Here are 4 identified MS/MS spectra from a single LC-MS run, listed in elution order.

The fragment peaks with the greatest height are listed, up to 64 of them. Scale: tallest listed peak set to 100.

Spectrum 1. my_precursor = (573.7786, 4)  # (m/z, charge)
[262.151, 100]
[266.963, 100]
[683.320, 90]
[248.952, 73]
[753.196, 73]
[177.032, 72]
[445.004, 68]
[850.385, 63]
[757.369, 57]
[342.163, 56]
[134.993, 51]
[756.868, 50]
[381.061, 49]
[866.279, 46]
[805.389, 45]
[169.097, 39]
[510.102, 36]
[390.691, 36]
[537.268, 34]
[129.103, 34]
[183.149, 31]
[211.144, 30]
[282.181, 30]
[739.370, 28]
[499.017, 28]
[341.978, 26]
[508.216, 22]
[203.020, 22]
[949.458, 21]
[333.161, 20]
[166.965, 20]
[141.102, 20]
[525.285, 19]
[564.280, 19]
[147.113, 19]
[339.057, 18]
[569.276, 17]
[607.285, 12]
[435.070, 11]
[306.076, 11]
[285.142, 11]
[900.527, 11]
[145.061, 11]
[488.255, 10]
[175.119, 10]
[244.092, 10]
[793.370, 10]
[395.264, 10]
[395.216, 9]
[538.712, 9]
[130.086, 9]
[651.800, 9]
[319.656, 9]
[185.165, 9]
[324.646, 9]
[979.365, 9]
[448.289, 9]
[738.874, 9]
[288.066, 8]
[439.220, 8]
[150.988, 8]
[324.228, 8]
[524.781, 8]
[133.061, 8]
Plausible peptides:
#1 TRHSSNPPLESHVGWVMDSR, 99%
Calculated mass: 2291.0865 Da | Intensity explained: 39% | Species: Homo sapiens
Ions assigned:
175.119: y1
262.151: y2
508.216: y4
607.285: y5
793.370: y6
850.385: y7
949.458: y8
651.800: y11^2
756.868: y13^2
805.389: y14^2
537.268: y14^3
395.216: b3
569.276: b5
285.142: b5^2
683.320: b6
342.163: b6^2
390.691: b7^2
439.220: b8^2
333.161: b6-H2O^2
564.280: internal PLESH
757.369: y13^2+i

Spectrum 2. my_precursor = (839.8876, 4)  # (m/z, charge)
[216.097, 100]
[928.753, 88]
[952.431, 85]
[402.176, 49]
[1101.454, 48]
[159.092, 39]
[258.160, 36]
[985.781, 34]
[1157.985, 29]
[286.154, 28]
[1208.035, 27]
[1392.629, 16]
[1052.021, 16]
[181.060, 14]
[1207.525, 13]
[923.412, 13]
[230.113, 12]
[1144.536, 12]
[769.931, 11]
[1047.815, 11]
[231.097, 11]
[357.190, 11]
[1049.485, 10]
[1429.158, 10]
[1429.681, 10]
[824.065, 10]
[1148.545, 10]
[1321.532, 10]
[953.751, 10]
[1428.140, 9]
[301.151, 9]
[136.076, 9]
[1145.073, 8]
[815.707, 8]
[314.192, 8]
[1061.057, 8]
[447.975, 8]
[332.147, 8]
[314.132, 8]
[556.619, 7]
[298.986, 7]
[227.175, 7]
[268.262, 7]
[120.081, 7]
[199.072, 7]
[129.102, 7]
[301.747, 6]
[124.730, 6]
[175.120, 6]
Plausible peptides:
#1 SQWVAPSSVVLHDEGQNEEDVEKEEETER picked at isotope +1, 90%
Calculated mass: 3354.5124 Da | Intensity explained: 64% | Species: Homo sapiens
Ions assigned:
175.120: y1
332.147: y5^2
1049.485: y8
1148.545: y9
1392.629: y11
1101.454: y18^2
1157.985: y19^2
1207.525: y20^2
928.753: y24^3
1428.140: y25^2
952.431: y25^3
216.097: b2
402.176: b3
286.154: y2-H2O
199.072: b2-NH3
231.097: internal ET
357.190: internal WVA
159.092: imm(W)
1208.035: y20^2+i

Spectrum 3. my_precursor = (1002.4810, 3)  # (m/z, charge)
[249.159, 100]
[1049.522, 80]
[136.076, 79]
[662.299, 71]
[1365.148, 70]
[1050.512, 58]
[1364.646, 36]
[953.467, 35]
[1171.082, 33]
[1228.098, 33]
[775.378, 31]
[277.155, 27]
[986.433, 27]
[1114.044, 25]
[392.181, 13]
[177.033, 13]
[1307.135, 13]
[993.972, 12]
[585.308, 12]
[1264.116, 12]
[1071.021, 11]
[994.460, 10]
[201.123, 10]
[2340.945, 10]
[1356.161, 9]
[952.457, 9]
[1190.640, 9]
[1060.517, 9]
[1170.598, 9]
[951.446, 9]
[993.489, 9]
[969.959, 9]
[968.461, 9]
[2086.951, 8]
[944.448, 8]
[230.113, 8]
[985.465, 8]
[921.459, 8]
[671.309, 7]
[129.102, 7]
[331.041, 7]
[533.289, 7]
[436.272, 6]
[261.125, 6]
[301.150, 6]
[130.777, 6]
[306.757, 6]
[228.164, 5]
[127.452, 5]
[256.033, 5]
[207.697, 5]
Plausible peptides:
#1 YIDSADLEPITSQEEPVRYHEAWQK picked at isotope +1, 90%
Calculated mass: 3003.4250 Da | Intensity explained: 48% | Species: Homo sapiens
Ions assigned:
944.448: y15^2
1049.522: y17^2
1114.044: y18^2
1228.098: y20^2
1307.135: y22^2
1364.646: y23^2
277.155: b2
392.181: b3
129.102: y1-H2O
249.159: a2
136.076: imm(Y)
1365.148: y23^2+i

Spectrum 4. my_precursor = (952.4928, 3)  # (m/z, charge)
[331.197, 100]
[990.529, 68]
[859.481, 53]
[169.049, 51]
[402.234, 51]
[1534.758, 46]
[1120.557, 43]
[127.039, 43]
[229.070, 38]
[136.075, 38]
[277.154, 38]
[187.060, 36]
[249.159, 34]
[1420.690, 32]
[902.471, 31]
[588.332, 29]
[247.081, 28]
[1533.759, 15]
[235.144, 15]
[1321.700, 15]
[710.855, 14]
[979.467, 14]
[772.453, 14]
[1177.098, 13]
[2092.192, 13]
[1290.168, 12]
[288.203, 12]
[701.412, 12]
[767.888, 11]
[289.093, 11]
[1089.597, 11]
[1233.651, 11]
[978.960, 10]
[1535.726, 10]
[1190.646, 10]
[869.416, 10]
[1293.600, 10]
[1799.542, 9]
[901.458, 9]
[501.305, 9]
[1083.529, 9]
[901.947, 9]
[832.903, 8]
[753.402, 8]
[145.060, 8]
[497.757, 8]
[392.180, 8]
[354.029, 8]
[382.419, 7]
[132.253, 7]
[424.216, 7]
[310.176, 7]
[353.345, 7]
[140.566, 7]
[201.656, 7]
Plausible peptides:
#1 IYFPIRDSWNAGIMTVMSALSVAPSK picked at isotope +1, 90%
Calculated mass: 2853.4557 Da | Intensity explained: 53% | Species: Homo sapiens
Ions assigned:
331.197: y3
402.234: y4
501.305: y5
588.332: y6
701.412: y7
772.453: y8
859.481: y9
990.529: y10
1089.597: y11
1190.646: y12
1321.700: y13
277.154: b2
424.216: b3
1420.690: b12
710.855: b12^2
1533.759: b13
832.903: b14^2
249.159: a2
136.075: imm(Y)
1534.758: b13+i

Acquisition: The sample derives from Homo sapiens. Recorded for this sample: strain: HEK293; material: cells; method: affinity purification LC-MS/MS, Q Exactive. Protease for the digest: trypsin. Fragmentation mode: HCD.